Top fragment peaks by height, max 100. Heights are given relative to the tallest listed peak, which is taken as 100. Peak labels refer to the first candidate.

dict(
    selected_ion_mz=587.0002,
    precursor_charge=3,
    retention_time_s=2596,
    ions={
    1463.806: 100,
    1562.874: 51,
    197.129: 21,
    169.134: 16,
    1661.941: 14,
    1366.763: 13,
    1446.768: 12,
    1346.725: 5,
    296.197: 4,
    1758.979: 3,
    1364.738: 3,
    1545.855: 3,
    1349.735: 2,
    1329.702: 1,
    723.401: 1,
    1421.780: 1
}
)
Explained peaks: y12 at 1463.806 | y13 +V at 1562.874 | y14 +V at 1661.941 | b2 +PV at 197.129 | b3 +V at 296.197 | b12 at 1366.763 | y12-NH3 at 1446.768 | y13-NH3 at 1545.855 | b12-NH3 at 1349.735 | a2 at 169.134
First choice: PVVPPC[Carbamidomethyl]PGRIRHFKV
Certainty: 90%
Calculated mass: 1757.9875 Da; Precursor error: -5.0 ppm; Explained intensity: 94%; Bond coverage: 4 of 14; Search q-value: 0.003; Protein: Alpha-2-HS-glycoprotein (AHSG, P02765); Protein positions: 353-367; Protein's organism: Homo sapiens

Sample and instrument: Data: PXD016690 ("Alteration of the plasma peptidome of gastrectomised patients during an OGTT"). The sample derives from Homo sapiens. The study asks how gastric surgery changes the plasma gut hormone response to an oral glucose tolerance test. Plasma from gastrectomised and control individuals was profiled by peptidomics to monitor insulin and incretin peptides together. The sample: material: blood plasma; extract: acetonitrile precipitation and HLB solid-phase extraction (peptides). The peptides were analyzed without enzymatic digestion. Instrument for these spectra: Q Exactive.